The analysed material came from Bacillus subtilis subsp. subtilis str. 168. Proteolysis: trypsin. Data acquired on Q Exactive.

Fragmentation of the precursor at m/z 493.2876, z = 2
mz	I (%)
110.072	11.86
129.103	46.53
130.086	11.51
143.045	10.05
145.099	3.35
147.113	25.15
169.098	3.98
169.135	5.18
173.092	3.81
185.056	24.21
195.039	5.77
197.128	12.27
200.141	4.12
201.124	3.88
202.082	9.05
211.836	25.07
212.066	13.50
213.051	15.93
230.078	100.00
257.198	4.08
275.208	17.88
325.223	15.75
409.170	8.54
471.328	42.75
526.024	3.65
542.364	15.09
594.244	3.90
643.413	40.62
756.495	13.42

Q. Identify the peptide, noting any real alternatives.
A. DNLTAPVKK (99%)

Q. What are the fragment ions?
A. 147.113: y1+, 275.208: y2+, 471.328: y4+, 542.364: y5+, 643.413: y6+, 756.495: y7+, 230.078: b2+, 129.103: y1-H2O+, 130.086: y1-NH3+, 257.198: y2-H2O+, 212.066: b2-H2O+, 213.051: b2-NH3+, 202.082: a2+, 169.098: int(AP), 169.135: int(PV-CO), 173.092: int(TA), 197.128: int(PV), 325.223: int(PVK)

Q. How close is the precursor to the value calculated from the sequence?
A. Using the theoretical m/z of 493.2875, one obtains an error of +0.3 ppm.

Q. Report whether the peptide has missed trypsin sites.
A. 1 (after K8).

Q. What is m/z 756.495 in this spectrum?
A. m/z 756.495 is identified as y7+, representing the last 7 residues (LTAPVKK), charge 1+.

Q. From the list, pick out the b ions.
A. b2.